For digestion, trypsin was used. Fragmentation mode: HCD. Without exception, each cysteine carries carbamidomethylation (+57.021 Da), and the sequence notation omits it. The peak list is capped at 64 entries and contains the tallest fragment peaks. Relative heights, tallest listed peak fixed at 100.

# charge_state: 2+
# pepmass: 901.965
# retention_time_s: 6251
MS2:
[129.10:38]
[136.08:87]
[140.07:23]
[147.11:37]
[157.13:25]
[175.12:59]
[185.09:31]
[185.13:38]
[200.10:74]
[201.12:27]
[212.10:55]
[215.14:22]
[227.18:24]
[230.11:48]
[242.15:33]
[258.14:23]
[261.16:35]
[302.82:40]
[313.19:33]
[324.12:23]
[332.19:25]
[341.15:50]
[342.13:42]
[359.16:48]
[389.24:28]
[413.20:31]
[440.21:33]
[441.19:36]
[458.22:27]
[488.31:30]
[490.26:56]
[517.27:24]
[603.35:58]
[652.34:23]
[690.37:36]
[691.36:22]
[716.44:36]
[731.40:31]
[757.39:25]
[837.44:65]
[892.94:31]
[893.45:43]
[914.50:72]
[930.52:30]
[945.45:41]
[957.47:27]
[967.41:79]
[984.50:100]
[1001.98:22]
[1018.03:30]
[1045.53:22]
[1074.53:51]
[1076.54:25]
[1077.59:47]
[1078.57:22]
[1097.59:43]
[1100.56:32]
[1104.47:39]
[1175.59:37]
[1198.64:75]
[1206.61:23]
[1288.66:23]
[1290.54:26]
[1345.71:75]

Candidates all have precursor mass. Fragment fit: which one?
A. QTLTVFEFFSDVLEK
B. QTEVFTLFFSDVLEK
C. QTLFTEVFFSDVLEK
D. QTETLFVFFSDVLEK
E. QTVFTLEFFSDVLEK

Choice B, QTEVFTLFFSDVLEK. Count of matched b and y ions: 8 for A, 12 for B, 9 for C, 9 for D and 8 for E.

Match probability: 99%
Matched peaks: 147.11: y1, 389.24: y3, 488.31: y4, 690.37: y6, 837.44: y7, 984.50: y8, 1097.59: y9, 1198.64: y10, 1345.71: y11, 230.11: b2, 359.16: b3, 458.22: b4, 129.10: y1-18, 258.14: y2-18, 212.10: b2-18, 341.15: b3-18, 342.13: b3-17, 440.21: b4-18, 893.45: prec-17(2+)